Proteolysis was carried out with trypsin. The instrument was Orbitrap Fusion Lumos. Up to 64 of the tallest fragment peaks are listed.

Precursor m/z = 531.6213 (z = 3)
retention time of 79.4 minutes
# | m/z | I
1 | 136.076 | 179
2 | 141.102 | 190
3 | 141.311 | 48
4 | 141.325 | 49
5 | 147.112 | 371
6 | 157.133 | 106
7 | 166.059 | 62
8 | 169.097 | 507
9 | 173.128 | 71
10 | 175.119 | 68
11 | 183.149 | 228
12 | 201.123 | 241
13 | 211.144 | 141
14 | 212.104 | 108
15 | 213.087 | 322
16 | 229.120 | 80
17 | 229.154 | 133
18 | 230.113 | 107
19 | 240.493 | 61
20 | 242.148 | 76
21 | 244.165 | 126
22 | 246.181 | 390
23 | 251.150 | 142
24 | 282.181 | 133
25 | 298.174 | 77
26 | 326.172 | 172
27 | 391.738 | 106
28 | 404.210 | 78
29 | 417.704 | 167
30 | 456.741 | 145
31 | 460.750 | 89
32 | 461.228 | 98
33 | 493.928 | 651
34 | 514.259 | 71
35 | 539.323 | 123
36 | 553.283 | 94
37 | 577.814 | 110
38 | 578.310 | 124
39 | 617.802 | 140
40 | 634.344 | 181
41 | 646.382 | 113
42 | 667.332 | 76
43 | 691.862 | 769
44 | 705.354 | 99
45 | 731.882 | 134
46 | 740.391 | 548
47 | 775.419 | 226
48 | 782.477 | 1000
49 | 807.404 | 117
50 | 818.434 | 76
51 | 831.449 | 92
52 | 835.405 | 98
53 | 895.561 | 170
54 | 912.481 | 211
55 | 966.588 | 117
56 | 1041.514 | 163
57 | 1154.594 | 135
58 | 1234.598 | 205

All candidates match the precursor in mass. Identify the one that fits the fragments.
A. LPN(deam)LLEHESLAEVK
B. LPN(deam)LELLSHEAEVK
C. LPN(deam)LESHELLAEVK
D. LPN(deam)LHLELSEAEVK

LPN(deam)LLEHESLAEVK (A). Matched b and y ions by option: 15 for A, 11 for B, 10 for C and 11 for D.

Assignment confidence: secure
Peak labels: 147.112 -> y1+; 173.128 -> internal-SL-CO; 183.149 -> a2+; 201.123 -> internal-SL; 211.144 -> b2+; 213.087 -> internal-PN(deam); 229.120 -> internal-N(deam)L; 229.154 -> y2-NH3+; 246.181 -> y2+; 298.174 -> a3+; 326.172 -> b3+; 456.741 -> y8++; 493.928 -> y13+++; 577.814 -> y10++; 578.310 -> y10++ iso1; 634.344 -> y11++; 646.382 -> y6+; 691.862 -> y12++; 705.354 -> internal-PN(deam)LLEH; 731.882 -> y13-NH3++; 740.391 -> y13++; 775.419 -> y7+; 818.434 -> b7+; 912.481 -> y8+; 1041.514 -> y9+; 1154.594 -> y10+